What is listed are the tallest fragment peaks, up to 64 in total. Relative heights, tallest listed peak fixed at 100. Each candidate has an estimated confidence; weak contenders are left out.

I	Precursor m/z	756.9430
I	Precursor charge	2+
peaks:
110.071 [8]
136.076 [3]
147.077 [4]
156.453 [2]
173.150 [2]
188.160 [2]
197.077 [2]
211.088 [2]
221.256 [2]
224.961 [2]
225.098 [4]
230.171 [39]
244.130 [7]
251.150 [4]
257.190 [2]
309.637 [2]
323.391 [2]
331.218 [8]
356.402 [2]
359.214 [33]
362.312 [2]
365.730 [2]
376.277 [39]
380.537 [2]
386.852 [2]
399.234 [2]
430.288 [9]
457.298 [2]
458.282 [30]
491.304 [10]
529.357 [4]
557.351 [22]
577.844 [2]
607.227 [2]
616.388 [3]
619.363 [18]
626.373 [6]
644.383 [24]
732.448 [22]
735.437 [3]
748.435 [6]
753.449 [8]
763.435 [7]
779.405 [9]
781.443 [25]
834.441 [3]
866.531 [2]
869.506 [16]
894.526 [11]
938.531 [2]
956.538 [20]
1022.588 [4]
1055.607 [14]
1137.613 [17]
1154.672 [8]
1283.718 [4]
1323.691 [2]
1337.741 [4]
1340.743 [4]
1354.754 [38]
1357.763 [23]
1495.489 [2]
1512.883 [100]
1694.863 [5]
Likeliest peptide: (tmt)-Q(deam)VVSHLQDK(tmt)
Certainty: secure
Chemical formula: C61[13C]8H115N15[15N]2O20 | Theoretical neutral mass: 1511.8713 Da | Mass error: +0.1 ppm | Share of listed intensity explained: 79% | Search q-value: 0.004
Peak assignments: [(1512.883, "precursor"), (230.171, "whole tag"), (376.277, "y(1)"), (359.214, "b(1)"), (458.282, "b(2)"), (781.443, "b(5)"), (644.383, "b(4)"), (732.448, "y(4)"), (557.351, "b(3)"), (956.538, "y(6)"), (619.363, "y(3)"), (1137.613, "b(8)"), (869.506, "y(5)"), (1055.607, "y(7)"), (894.526, "b(6)"), (491.304, "y(2)"), (430.288, "a(2)"), (110.071, "H immonium"), (331.218, "a(1)"), (753.449, "a(5)"), (1154.672, "y(8)"), (763.435, "b(5)-H2O"), (626.373, "b(4)-H2O"), (748.435, "precursor-NH3++"), (529.357, "a(3)"), (225.098, "int. SH"), (1022.588, "b(7)"), (251.150, "int. HL"), (616.388, "a(4)"), (866.531, "a(6)"), (577.844, "y(8)++"), (938.531, "y(6)-H2O")]

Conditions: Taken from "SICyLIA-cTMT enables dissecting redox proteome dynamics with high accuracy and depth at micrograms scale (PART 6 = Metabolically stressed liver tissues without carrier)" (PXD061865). The sample analysed here came from Mus musculus. Experimental condition: strain: C57BL/6J background; material: liver; tmt channels: wild type and ob/ob mouse livers. The proteins had been digested by trypsin. Source instrument: Orbitrap Fusion Lumos. These are deconvoluted peaks, so an ion of higher charge, the precursor included, can appear at its 1+ m/z.